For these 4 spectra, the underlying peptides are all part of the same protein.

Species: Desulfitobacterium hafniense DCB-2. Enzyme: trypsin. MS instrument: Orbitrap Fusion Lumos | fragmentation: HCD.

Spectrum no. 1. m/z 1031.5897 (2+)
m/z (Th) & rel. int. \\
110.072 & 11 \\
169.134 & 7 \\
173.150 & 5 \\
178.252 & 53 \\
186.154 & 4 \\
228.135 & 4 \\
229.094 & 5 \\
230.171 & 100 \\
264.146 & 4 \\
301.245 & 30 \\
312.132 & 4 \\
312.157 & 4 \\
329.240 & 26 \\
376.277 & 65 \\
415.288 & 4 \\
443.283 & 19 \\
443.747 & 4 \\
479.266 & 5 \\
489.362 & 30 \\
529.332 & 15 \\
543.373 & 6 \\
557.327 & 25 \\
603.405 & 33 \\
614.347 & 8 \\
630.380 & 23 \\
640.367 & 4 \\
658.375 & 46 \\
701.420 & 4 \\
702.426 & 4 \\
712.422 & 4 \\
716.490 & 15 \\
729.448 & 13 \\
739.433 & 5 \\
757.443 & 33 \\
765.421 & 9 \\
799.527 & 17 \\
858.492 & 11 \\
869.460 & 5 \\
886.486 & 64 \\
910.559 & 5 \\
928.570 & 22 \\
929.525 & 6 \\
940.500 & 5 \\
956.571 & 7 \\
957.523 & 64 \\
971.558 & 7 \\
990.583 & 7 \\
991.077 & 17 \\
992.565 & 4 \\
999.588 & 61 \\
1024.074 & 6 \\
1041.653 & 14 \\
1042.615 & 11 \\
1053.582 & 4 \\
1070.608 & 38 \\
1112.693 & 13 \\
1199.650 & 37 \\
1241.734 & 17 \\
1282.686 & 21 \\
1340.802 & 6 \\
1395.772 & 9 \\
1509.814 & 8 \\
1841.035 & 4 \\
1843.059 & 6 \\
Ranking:
1. [TMT6plex]-VNNTVEAIEM[Oxidation]INIK[TMT6plex] - secure
Peak annotations:
228.135,int. IN
229.094,int. NN
230.171,cleaved tag
301.245,a1
329.240,b1
376.277,y1
415.288,a2
443.283,b2
489.362,y2
529.332,a3
557.327,b3
603.405,y3
630.380,a4
640.367,b4-H2O
658.375,b4
716.490,y4
729.448,a5
739.433,b5-H2O
757.443,b5
799.527,y5-CH4SO
858.492,a6
869.460,b6-NH3
886.486,b6
928.570,y6-CH4SO
929.525,a7
940.500,b7-NH3
957.523,b7
992.565,y6
999.588,precursor-CH4SO++
1041.653,y7-CH4SO
1042.615,a8
1053.582,b8-NH3
1070.608,b8
1112.693,y8-CH4SO
1199.650,b9
1241.734,y9-CH4SO
1282.686,b10-CH4SO
1340.802,y10-CH4SO
1395.772,b11-CH4SO
1509.814,b12-CH4SO

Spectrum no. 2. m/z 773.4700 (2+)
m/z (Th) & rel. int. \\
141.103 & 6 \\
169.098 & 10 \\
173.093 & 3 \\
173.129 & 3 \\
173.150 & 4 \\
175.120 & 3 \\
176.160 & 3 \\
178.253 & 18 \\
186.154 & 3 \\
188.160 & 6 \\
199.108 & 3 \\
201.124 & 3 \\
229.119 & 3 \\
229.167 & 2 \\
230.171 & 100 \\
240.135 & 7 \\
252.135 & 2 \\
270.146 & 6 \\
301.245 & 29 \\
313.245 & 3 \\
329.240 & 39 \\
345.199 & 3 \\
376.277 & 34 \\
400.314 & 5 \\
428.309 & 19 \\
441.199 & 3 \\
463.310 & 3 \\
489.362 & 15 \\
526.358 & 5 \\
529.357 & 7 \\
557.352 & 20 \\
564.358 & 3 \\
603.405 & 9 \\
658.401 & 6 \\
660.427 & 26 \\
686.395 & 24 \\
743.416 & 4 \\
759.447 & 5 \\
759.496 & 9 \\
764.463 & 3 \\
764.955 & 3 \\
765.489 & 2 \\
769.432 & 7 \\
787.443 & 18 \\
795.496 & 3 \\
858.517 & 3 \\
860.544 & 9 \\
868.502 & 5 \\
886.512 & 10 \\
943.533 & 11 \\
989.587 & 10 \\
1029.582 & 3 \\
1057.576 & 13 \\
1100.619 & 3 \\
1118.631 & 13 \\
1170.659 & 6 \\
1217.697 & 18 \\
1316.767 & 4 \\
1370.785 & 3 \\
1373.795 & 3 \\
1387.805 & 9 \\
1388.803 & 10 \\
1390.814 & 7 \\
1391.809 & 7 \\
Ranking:
1. [TMT6plex]-VVEETVGNIK[TMT6plex] - secure
Peak annotations:
173.129,int. TV-CO
201.124,int. TV
229.119,int. VE
230.171,cleaved tag
301.245,a1
329.240,b1
376.277,y1
400.314,a2
428.309,b2
489.362,y2
529.357,a3
557.352,b3
603.405,y3
658.401,a4
660.427,y4
686.395,b4
759.447,a5
759.496,y5
764.463,precursor-H2O++
764.955,precursor-NH3++
769.432,b5-H2O
787.443,b5
858.517,a6
860.544,y6
868.502,b6-H2O
886.512,b6
943.533,b7
989.587,y7
1029.582,a8
1057.576,b8
1100.619,y8-H2O
1118.631,y8
1170.659,b9
1217.697,y9

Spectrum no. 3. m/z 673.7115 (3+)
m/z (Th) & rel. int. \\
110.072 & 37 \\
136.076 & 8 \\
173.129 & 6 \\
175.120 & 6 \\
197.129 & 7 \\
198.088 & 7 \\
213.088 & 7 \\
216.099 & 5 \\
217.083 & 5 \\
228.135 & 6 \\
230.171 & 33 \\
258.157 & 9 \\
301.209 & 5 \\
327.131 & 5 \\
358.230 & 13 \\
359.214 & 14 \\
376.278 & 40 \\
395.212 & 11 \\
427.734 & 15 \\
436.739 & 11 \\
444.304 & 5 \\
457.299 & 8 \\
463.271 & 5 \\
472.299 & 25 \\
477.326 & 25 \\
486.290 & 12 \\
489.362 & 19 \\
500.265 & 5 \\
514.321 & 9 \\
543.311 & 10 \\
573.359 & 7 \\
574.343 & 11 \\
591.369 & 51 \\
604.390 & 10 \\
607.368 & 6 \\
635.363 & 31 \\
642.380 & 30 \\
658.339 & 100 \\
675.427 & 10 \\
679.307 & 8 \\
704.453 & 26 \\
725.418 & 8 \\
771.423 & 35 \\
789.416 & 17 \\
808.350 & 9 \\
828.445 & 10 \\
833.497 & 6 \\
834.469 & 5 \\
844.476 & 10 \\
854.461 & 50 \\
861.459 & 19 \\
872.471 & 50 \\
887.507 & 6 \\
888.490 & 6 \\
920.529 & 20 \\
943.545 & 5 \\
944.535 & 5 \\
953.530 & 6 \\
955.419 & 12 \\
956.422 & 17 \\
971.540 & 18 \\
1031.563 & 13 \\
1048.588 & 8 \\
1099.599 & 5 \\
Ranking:
1. [TMT6plex]-AGQGDLTVQSEINTK[TMT6plex] - secure
Peak annotations:
198.088,int. QS-H2O
216.099,int. QS
217.083,int. SE
228.135,int. VQ
230.171,cleaved tag
301.209,b1
358.230,b2
376.278,y1
477.326,y2
486.290,b3
543.311,b4
573.359,y3-H2O
574.343,y3-NH3
591.369,y3
658.339,b5
704.453,y4
771.423,b6
833.497,y5
844.476,a7
854.461,b7-H2O
872.471,b7
920.529,y6
943.545,a8
953.530,b8-H2O
971.540,b8
1031.563,y7-NH3
1048.588,y7
1099.599,b9

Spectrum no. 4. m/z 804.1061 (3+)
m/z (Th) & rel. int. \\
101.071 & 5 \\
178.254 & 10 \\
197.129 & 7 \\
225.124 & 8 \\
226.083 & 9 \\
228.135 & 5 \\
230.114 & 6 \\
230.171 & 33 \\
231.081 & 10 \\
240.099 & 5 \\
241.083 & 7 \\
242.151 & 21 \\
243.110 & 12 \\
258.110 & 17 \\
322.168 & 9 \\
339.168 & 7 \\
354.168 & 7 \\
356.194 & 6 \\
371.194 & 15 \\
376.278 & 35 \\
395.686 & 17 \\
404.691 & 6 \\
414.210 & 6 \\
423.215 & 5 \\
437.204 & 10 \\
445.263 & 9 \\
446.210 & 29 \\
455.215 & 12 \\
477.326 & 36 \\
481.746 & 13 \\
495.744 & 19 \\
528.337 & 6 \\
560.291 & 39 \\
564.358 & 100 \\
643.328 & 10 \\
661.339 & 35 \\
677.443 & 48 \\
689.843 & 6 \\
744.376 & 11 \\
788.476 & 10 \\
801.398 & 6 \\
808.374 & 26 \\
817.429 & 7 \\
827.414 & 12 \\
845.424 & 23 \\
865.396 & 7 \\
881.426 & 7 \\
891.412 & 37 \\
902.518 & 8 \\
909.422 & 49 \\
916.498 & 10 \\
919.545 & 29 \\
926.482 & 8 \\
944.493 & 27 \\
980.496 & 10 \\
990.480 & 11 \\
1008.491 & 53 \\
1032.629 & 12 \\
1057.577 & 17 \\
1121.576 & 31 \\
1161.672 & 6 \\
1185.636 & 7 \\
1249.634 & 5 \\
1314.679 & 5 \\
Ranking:
1. [TMT6plex]-SQDTM[Oxidation]TVLQELNQLSTK[TMT6plex] - secure
Peak annotations:
101.071,imm Q
228.135,int. LN
230.114,int. QE-CO
230.171,cleaved tag
240.099,int. QE-H2O
242.151,int. LQ
243.110,int. NQ
258.110,int. QE
356.194,int. LNQ
371.194,int. LQE
376.278,y1
445.263,b2
477.326,y2
560.291,b3
564.358,y3
643.328,b4-H2O
661.339,b4
677.443,y4
744.376,b5-CH4SO
788.476,y5-NH3
808.374,b5
845.424,b6-CH4SO
881.426,a6
891.412,b6-H2O
902.518,y6-NH3
909.422,b6
919.545,y6
944.493,b7-CH4SO
980.496,a7
990.480,b7-H2O
1008.491,b7
1032.629,y7
1057.577,b8-CH4SO
1121.576,b8
1161.672,y8
1185.636,b9-CH4SO
1249.634,b9
1314.679,b10-CH4SO

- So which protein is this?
  Methyl-accepting chemotaxis sensory transducer with Cache sensor (Dhaf_3311, B8G2H9).

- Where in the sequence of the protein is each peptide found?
  AGQGDLTVQSEINTK (349-363), VNNTVEAIEMINIK (475-488), SQDTMTVLQELNQLSTK (489-505), VVEETVGNIK (607-616).

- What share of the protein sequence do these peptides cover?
  8% coverage, from 56 of 695 residues.